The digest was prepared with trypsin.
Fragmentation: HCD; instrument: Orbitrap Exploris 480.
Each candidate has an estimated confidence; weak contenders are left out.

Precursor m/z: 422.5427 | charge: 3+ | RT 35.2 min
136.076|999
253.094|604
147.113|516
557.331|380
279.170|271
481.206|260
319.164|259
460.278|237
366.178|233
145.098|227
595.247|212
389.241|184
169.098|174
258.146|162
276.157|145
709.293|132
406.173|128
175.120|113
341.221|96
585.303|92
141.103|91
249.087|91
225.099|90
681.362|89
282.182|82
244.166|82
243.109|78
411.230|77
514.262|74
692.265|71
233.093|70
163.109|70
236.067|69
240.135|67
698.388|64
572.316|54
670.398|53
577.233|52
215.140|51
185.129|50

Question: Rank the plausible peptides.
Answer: DHLDNNPALEK [99%]

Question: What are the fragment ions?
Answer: internal-PA-CO at 141.103, y1 at 147.113, internal-PA at 169.098, internal-AL at 185.129, a2 at 225.099, b2 at 253.094, y2-H2O at 258.146, y2 at 276.157, y5++ at 279.170, internal-PAL at 282.182, b3 at 366.178, y3 at 389.241, y4 at 460.278, b4 at 481.206, y5 at 557.331, b5-H2O at 577.233, b5 at 595.247, b6-NH3 at 692.265, b6 at 709.293

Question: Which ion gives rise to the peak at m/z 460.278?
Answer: Ion y4 is the peak at m/z 460.278: the last 4 residues (ALEK), charge 1+.

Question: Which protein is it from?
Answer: 60S acidic ribosomal protein P0 (RpP0, Q5UAU1), residues 67 to 77; the same sequence is also encoded elsewhere (other genes: 1).